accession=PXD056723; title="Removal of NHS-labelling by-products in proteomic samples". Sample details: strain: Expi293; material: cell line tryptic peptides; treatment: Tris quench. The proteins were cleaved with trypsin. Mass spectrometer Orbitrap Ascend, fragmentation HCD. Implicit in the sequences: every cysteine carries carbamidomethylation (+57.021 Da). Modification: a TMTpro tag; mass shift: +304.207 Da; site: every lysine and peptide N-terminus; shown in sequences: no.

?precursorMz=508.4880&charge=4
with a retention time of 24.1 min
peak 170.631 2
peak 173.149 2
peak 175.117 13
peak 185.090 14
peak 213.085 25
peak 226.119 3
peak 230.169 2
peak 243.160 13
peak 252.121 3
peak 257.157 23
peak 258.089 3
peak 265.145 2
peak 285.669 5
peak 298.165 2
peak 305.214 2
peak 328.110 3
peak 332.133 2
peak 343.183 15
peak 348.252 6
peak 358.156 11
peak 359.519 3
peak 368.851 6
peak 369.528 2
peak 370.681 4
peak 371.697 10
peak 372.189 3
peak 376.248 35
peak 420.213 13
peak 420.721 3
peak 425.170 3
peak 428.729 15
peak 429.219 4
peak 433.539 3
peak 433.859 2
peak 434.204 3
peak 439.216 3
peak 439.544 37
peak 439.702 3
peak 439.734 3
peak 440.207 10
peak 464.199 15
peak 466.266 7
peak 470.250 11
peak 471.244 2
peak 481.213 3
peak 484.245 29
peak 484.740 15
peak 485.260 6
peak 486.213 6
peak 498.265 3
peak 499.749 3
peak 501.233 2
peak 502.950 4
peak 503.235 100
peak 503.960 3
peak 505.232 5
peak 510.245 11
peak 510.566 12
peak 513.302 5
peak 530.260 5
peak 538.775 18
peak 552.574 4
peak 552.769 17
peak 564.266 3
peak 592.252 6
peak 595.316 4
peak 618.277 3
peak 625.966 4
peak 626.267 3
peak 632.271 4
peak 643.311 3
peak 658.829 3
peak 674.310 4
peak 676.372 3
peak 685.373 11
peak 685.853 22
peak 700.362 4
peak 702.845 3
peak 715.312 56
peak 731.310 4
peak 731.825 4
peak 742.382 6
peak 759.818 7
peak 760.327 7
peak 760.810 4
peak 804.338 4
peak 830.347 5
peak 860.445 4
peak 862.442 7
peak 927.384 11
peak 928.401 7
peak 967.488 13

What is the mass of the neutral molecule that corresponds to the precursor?
With 1.00728 as the proton mass, (m/z − 1.00728) × 4 = 2029.923 Da.

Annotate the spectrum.
175.117	y1
185.090	PD-CO internal
213.085	PD internal
252.121	y4++
257.157	b2++
258.089	PC internal
285.669	b3++
305.214	intact tag
328.110	DPD internal
343.183	b4++
348.252	a1
358.156	y6++
368.851	b8+++
371.697	b5++
376.248	b1
420.213	b6++
439.544	b10+++
464.199	y8++
484.245	b7++
486.213	y4-NH3
503.235	y4
510.245	b12+++
513.302	b2
552.574	y15+++
552.769	b8++
618.277	y5
658.829	b10++
715.312	y6
731.310	y13++
742.382	b5
759.818	y14++
830.347	y7
927.384	y8
967.488	b7

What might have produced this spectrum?
- AHGDGPQHPDPDPCAR, confident

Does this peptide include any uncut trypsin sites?
None present.

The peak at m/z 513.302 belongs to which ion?
You are looking at b2 at m/z 513.302, which corresponds to the first 2 residues (AH), charge 1+.

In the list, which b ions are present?
b1, b2, b3, b4, b5, b6, b7, b8, b10 and b12.

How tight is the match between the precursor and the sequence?
Expected m/z 508.4910; deviation -5.9 ppm.